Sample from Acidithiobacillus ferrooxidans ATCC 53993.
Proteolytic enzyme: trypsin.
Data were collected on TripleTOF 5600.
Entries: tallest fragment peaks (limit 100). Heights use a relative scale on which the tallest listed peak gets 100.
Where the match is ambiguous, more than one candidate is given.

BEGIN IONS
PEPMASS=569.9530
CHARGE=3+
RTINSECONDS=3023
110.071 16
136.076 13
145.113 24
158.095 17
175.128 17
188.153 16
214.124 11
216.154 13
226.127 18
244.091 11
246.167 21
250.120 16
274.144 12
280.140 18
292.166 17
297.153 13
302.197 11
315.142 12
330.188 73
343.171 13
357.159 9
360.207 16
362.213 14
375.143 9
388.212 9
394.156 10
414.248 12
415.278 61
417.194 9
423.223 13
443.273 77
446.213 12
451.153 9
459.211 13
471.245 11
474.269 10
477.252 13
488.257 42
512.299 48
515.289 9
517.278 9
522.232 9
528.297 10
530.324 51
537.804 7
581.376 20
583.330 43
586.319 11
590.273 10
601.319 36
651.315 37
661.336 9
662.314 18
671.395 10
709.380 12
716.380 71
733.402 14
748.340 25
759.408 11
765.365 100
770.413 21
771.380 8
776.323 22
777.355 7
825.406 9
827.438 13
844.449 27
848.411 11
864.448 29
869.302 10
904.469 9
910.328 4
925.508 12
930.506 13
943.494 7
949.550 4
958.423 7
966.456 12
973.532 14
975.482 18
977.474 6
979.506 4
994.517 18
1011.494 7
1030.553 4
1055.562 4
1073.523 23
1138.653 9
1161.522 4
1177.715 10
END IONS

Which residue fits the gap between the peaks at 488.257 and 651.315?
Gap: 163.058 | Match: tyrosine (Y) | Residue mass: 163.063

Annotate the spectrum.
136.076 Imm-Y, 158.095 y1-NH3, 188.153 a1, 244.091 internal DQ, 302.197 a2, 330.188 b2, 343.171 y3-NH3, 415.278 a3, 443.273 b3, 488.257 y4, 512.299 b4-H2O, 583.330 b5-H2O, 651.315 y5, 716.380 b6, 748.340 y6-NH3, 765.365 y6, 943.494 b8, 1161.522 y10-NH3

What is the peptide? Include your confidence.
[iTRAQ4plex]-ANISADQVNYQNAR - firm, 99%

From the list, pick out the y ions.
y4, y5 and y6.

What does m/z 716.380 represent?
The peak at m/z 716.380 is the ion b6, which here means the first 6 residues (ANISAD), charge 1+.

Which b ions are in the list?
b2, b3, b6 and b8.